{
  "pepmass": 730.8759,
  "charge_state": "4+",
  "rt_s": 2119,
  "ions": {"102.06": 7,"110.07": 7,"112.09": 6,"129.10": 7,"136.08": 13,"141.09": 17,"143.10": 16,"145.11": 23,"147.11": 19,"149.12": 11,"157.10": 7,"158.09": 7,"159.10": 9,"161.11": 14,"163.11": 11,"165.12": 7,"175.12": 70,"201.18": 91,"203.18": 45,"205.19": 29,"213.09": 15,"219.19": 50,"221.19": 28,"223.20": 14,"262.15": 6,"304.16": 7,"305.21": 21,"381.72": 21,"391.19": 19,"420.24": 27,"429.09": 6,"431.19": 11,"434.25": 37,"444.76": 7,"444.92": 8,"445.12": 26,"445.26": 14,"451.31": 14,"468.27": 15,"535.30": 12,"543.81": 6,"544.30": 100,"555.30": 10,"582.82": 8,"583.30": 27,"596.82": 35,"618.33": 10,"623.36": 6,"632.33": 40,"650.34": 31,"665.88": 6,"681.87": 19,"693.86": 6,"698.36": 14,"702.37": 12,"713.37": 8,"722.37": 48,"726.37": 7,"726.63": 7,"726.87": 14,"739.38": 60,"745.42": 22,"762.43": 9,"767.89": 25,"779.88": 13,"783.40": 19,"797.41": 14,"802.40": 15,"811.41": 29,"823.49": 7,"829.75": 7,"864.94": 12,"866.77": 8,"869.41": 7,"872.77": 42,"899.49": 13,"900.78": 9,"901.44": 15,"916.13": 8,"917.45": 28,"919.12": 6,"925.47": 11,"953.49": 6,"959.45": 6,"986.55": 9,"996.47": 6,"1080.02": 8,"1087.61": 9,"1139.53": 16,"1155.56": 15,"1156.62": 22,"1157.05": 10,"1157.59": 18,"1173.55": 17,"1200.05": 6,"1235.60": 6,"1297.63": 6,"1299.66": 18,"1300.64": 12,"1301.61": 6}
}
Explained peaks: imm E 102.06; imm R-17 112.09; imm Y 136.08; y1-17 158.09; y1 175.12; int. PD 213.09; y2 304.16; tag ion 305.21; b4^2+ 381.72; y3 391.19; int. PGFE 431.19; b1 434.25; b2 535.30; y6^2+ 544.30; b8^2+ 596.82; b9^2+ 632.33; y8^2+ 650.34; b10^2+ 681.87; y9^2+ 693.86; y10-18^2+ 713.37; y10^2+ 722.37; parent-18^4+ 726.37; parent-17^4+ 726.63; parent-17^4+ 13C 726.87; b11^2+ 739.38; b4-17 745.42; b4 762.43; b12^2+ 767.89; y11^2+ 779.88; b13-18^2+ 802.40; b13^2+ 811.41; y4 823.49; y20^3+ 829.75; y13^2+ 864.94; b6-17 899.49; b20^3+ 916.13; b15^2+ 917.45; b16-17^2+ 959.45; y5 986.55; y17^2+ 1080.02; y6 1087.61; y20-17^2+ 1235.60
Sequences that fit:
- (itraq8)-ETARPGFEAVDGSPDTYK(itraq8)SER [99%]
Formula: C112[13C]14H198N34[15N]2O43 | Calculated monoisotopic mass: 2919.4824 Da | Precursor mass error: -2.7 ppm | Intensity explained: 48% | Protein match: Golgi brefeldin A resistant guanine nucleotide exchange factor 1 (Gbf1, F1M8X9) | Residues: 608-628 | Residues whose order the peaks leave open: A3-R4, P5-E8, P14-D15

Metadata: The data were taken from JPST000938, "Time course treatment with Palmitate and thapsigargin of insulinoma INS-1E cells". The sample material stems from Rattus rattus. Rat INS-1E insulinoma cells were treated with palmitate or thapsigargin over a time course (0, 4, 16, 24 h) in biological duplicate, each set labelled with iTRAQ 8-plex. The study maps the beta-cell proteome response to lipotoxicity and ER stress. Sample details: material: INS-1E insulinoma cells; strain: INS-1E. The digesting enzyme was trypsin. The measurements used LTQ Orbitrap Velos as the mass spectrometer and HCD for fragmentation.